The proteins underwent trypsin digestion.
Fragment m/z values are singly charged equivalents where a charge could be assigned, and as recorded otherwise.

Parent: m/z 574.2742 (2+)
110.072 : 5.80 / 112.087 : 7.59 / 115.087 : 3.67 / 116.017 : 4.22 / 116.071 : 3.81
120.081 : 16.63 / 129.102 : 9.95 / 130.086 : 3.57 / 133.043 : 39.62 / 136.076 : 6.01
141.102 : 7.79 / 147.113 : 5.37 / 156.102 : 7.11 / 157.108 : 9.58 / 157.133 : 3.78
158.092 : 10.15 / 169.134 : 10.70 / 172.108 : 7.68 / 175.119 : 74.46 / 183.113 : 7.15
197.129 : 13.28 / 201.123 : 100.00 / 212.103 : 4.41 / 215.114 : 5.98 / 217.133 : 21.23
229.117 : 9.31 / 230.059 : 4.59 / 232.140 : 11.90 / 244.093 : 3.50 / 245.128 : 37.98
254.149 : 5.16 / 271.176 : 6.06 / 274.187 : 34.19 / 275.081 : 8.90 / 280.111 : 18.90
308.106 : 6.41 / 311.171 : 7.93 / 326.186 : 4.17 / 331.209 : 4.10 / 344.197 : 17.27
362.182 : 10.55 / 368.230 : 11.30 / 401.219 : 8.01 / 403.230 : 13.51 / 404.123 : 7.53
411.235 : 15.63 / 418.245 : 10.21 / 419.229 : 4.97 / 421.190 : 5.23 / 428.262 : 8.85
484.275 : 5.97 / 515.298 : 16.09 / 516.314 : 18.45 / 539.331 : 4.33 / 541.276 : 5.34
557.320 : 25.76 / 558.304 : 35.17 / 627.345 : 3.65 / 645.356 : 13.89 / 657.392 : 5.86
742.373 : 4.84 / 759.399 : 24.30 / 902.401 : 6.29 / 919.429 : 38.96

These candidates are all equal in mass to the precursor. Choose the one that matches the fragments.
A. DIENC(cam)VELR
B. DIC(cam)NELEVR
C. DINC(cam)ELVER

Select B (DIC(cam)NELEVR).

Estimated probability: 99%
Peak labels: {"112.087": "imm. R-NH3", "133.043": "imm. C(cam)", "157.108": "y1-H2O", "158.092": "y1-NH3", "175.119": "y1", "201.123": "a2", "229.117": "b2", "244.093": "NE internal", "274.187": "y2", "275.081": "C(cam)N internal", "403.230": "y3", "404.123": "C(cam)NE internal", "516.314": "y4", "627.345": "y5-H2O", "645.356": "y5", "742.373": "y6-NH3", "759.399": "y6", "902.401": "y7-NH3", "919.429": "y7"}